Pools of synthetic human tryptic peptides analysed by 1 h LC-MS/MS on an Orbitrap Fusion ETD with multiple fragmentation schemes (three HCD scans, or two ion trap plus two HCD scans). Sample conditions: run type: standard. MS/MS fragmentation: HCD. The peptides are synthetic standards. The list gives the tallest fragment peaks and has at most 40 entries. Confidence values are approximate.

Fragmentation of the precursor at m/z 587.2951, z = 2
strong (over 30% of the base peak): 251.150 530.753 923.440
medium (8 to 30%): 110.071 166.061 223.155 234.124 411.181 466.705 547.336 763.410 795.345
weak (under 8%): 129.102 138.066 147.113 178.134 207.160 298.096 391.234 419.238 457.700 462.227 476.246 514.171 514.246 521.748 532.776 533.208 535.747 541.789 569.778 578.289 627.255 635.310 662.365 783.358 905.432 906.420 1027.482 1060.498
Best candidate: IHC(+57.02)TDRPFK
ID confidence: near certain, 99%
Formula: C51H80N16O14S | Theoretical neutral mass: 1172.5761 Da | Matched intensity: 79% | Backbone bonds with an ion: 7 of 8 | Stretches of unproven order: P7-F8
Fragment annotation: 110.071 (imm H), 129.102 (y1-H2O), 147.113 (y1), 223.155 (a2), 251.150 (b2), 298.096 (internal HC(+57.02)), 391.234 (y3), 411.181 (b3), 462.227 (y7²⁺), 514.171 (internal HC(+57.02)TD), 514.246 (b8²⁺), 521.748 (y8-H2O²⁺), 530.753 (y8²⁺), 547.336 (y4), 578.289 (precursor-H2O²⁺), 627.255 (b5), 662.365 (y5), 763.410 (y6), 783.358 (b6), 905.432 (y7-H2O), 906.420 (y7-NH3), 923.440 (y7), 1027.482 (b8), 1060.498 (y8)